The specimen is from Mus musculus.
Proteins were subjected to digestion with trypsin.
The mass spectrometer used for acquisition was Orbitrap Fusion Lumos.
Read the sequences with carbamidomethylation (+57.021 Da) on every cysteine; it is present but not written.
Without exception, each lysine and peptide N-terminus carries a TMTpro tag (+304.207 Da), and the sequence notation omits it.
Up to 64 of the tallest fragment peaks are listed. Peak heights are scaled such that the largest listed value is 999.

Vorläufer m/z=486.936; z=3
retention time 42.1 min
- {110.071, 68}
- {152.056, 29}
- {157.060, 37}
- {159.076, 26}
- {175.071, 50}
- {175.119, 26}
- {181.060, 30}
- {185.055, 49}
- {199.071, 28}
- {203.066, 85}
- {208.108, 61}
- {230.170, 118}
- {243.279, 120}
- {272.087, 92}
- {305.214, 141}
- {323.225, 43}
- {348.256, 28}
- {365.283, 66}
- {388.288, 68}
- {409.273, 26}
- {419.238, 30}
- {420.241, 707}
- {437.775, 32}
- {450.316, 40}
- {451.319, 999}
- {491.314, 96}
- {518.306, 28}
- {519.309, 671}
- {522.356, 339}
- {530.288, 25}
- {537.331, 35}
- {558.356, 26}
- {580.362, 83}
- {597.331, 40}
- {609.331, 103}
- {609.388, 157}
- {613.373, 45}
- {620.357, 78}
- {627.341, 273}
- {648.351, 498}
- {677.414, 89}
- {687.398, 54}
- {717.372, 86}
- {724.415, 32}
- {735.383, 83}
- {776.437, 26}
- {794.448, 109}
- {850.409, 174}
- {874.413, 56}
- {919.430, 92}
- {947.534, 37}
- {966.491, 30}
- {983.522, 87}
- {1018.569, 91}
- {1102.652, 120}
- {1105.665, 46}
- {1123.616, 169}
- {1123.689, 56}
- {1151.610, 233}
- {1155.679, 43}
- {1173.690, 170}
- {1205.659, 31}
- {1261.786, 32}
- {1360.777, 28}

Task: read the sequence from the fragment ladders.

Precursor m/z 486.936, charge 3+, neutral mass 1457.786 Da.

Reading from the C-terminal end, the y series starts at water plus a proton (19.018):
y1 451.319: +432.301 = K(+304.21)
y2 522.356: +71.037 = A
y3 609.388: +87.032 = S
y4 724.415: +115.027 = D
MH+ minus the last y ion: 734.38 = residues left unassigned

For the b series, read from the N-terminus and start from a proton (1.007):
b1 420.241: +419.234 = D with the terminal +304.21
b2 519.309: +99.068 = V
b3 648.351: +129.042 = E
b4 735.383: +87.032 = S
b5 850.409: +115.026 = D
Remainder from the last b ion to MH+ minus water: 590.37 = residues left unassigned

DVESDSAK is the matched peptide, and its calculated mass is 1457.786 Da.

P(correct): 99%
Ions assigned:
451.319  y1 +K
522.356  y2 +A
609.388  y3 +S
724.415  y4 +D
420.241  b1 +D
519.309  b2 +V
648.351  b3 +E
735.383  b4 +S
850.409  b5 +D
717.372  b4-H2O
919.430  b6-H2O
491.314  a2
620.357  a3
159.076  internal SA
175.071  internal SD-CO
185.055  internal SD-H2O
203.066  internal SD
305.214  tag ion